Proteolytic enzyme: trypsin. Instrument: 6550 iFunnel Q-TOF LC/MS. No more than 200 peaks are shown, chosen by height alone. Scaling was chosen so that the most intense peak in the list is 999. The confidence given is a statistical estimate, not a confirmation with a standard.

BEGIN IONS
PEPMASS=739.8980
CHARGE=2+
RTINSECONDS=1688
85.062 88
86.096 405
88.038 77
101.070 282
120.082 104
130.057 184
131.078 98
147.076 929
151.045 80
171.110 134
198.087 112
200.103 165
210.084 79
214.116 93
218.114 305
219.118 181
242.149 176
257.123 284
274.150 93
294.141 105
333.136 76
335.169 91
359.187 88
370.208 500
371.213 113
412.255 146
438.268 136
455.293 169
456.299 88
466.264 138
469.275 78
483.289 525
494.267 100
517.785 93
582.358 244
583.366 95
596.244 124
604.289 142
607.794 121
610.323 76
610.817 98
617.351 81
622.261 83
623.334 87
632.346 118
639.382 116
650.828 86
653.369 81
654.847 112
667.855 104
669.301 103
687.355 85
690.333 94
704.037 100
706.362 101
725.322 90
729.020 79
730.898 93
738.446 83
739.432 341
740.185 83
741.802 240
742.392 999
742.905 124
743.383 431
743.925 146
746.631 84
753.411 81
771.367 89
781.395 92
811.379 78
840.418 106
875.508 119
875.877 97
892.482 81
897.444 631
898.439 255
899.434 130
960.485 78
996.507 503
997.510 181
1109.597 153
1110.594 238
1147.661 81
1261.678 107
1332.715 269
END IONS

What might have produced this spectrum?
LGAQIVGVHTGLDAQ (prob. 99%)

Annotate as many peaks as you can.
y1 = 147.076, y9 = 897.444, b5 = 483.289, y10 = 996.507, b4 = 370.208, L/I immonium = 86.096, y2 = 218.114, int GAQ = 257.123, Q immonium = 101.070, b14 = 1332.715, y9 M+1 = 898.439, b6 = 582.358, y10 M+1 = 997.510, b3 = 242.149, a5 = 455.293, y2-H2O = 200.103, y11 = 1109.597, int AQIV = 412.255, y6 = 604.289, b5-NH3 = 466.264, b2 = 171.110, b9 = 875.508, b7 = 639.382, b4 M+1 = 371.213, y13++ = 654.847, b13 = 1261.678, y8 = 840.418, y12-NH3++ = 610.817, b6 M+1 = 583.366, p-H2O++ = 730.898, a5 M+1 = 456.299, D immonium = 88.038, y3 = 333.136, y12-H2O++ = 610.323